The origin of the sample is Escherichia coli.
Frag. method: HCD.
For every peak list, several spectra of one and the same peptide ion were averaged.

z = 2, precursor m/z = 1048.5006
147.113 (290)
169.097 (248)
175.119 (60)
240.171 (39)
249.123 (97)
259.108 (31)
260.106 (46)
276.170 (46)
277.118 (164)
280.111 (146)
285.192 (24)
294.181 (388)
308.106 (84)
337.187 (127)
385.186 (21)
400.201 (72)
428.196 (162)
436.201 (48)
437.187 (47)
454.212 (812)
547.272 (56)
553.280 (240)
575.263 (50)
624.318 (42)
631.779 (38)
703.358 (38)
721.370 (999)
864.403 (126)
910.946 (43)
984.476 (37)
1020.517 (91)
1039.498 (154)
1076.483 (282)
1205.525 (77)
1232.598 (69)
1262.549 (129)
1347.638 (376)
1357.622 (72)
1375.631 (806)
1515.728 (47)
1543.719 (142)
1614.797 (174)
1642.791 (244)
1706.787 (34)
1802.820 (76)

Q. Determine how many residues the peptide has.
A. Peptide length = 18 residues.

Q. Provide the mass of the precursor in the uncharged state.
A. M = (m/z − 1.00728) × 2 = 2094.987 Da.

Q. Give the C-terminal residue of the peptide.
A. Lysine (K)

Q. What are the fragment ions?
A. y(1) at 147.11; int. PA at 169.10; a(2) at 249.12; b(2)-H2O at 259.11; int. VC[Carbamidomethyl] at 260.11; y(2)-H2O at 276.17; b(2) at 277.12; int. C[Carbamidomethyl]F-CO at 280.11; y(2) at 294.18; int. C[Carbamidomethyl]F at 308.11; int. PAVC[Carbamidomethyl] at 428.20; y(3)-H2O at 436.20; y(3)-NH3 at 437.19; y(3) at 454.21; y(4) at 553.28; int. PAVC[Carbamidomethyl]F at 575.26; y(5) at 624.32; b(11)++ at 631.78; y(6) at 721.37; b(7) at 864.40; y(9) at 1020.52; p-H2O++ at 1039.50; b(9) at 1076.48; b(10) at 1205.53; y(11) at 1232.60; b(11) at 1262.55; a(12) at 1347.64; b(12)-H2O at 1357.62; b(12) at 1375.63; a(14) at 1515.73; b(14) at 1543.72; a(15) at 1614.80; b(15) at 1642.79; y(15) at 1706.79; b(16) at 1802.82

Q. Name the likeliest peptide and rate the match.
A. EFIC[Carbamidomethyl]TGRPDEGIPAVC[Carbamidomethyl]FK
Chance of being right: 0.99
Other candidates: none found

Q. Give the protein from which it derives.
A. Glutamate decarboxylase alpha (gadA, P69908), residues 364 to 381 (other genes whose proteins hold it: 1).

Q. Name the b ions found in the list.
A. b2, b7, b9, b10, b11, b12, b14, b15 and b16.